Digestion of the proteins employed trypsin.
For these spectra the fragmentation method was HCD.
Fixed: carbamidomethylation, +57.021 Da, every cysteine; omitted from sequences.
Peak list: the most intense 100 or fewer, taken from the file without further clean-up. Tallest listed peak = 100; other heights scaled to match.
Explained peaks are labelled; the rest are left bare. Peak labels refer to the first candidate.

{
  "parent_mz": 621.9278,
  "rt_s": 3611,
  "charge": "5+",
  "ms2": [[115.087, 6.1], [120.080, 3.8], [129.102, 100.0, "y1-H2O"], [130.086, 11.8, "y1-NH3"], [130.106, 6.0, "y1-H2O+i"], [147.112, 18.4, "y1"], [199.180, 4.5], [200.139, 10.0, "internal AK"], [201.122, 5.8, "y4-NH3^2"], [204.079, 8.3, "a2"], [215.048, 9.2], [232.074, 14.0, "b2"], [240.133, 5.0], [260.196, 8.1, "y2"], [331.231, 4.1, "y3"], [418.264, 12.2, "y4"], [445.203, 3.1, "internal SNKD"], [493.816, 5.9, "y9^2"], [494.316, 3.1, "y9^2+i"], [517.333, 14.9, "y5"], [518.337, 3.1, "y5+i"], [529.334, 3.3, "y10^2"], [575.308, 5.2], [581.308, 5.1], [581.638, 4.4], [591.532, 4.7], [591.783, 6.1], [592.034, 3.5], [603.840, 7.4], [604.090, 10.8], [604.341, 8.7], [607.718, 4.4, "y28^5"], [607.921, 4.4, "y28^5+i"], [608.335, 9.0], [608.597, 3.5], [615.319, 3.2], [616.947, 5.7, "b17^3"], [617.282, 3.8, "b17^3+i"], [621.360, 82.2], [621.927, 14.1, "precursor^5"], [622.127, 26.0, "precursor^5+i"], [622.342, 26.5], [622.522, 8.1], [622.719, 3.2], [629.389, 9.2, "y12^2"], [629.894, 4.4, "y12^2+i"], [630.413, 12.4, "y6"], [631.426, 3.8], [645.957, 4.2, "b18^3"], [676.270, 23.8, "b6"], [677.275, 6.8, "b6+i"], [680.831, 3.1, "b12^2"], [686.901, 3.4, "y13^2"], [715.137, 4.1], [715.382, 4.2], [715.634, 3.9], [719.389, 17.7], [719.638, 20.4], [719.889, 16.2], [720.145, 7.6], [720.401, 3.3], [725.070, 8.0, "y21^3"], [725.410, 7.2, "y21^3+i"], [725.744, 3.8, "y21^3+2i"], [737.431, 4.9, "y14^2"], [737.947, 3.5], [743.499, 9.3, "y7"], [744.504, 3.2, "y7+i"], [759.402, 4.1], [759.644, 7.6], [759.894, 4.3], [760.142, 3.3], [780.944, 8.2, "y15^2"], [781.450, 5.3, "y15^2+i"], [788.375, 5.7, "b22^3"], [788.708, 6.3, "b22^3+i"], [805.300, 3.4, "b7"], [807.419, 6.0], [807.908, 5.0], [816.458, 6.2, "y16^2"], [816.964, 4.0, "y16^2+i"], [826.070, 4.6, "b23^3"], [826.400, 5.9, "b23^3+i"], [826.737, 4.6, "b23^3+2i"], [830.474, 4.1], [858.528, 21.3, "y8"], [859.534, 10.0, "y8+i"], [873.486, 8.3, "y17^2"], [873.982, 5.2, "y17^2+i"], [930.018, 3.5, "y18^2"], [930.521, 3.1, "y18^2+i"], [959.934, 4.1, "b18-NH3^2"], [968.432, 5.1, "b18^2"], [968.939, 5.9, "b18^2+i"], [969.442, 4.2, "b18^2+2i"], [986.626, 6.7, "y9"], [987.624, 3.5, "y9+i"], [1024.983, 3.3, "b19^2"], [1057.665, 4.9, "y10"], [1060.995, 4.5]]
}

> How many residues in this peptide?
Length: 29 residues.

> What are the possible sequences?
ACSNKDEKGEKINASTDSLAKDLIVSALK
Confidence: 99%